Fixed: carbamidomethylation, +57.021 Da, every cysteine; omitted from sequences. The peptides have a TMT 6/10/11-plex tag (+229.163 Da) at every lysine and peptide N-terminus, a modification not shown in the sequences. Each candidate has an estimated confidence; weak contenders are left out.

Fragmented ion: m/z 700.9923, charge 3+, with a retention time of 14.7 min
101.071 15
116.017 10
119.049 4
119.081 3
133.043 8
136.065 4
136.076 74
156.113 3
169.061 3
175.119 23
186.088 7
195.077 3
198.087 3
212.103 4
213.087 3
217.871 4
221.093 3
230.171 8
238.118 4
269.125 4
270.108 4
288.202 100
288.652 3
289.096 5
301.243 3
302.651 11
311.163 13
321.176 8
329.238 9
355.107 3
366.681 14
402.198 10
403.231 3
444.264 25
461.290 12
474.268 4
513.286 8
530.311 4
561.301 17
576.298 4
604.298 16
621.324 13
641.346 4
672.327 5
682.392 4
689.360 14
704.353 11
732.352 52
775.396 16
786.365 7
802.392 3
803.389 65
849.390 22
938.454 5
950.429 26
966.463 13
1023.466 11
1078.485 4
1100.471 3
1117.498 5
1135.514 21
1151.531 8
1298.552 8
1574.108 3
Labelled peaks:
| m/z | ion |
|---|---|
| 175.119 | y1 |
| 288.202 | y2 |
| 403.231 | y3 |
| 474.268 | y4 |
| 561.301 | y5 |
| 689.360 | y6 |
| 849.390 | y7 |
| 950.429 | y8 |
| 1078.485 | y9 |
| 1135.514 | y10 |
| 329.238 | b1 |
| 444.264 | b2 |
| 604.298 | b3 |
| 732.352 | b4 |
| 803.389 | b5 |
| 966.463 | b6 |
| 1023.466 | b7 |
| 1151.531 | b8 |
| 672.327 | y6-NH3 |
| 1117.498 | y10-H2O |
| 786.365 | b5-NH3 |
| 301.243 | a1 |
| 576.298 | a3 |
| 704.353 | a4 |
| 775.396 | a5 |
| 938.454 | a6 |
| 186.088 | int(GQ) |
| 221.093 | int(YG) |
| 289.096 | int(CQ) |
| 101.071 | imm. Q |
| 133.043 | imm. C(cam) |
| 136.076 | imm. Y |
| 230.171 | cleaved tag |
Best match: VDCQAYGQTCQSADIR (prob. 99%)
Calculated monoisotopic mass: 2099.9567 Da | Error: -0.8 ppm | Protein: DnaJ homolog subfamily C member 10 (DNAJC10, A0A8V0ZPK3) | Position in protein: 738-753 | Taxon: Gallus gallus | Precursor neutral mass: 2099.955 Da

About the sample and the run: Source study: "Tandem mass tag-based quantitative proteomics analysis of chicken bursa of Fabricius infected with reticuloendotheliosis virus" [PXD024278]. The analysed material came from Gallus gallus. Sample conditions: strain: specific-pathogen-free chicken; material: bursa of Fabricius; fraction: 5. Proteins were subjected to digestion with trypsin. Precursors were fragmented using HCD; instrument: Q Exactive Plus.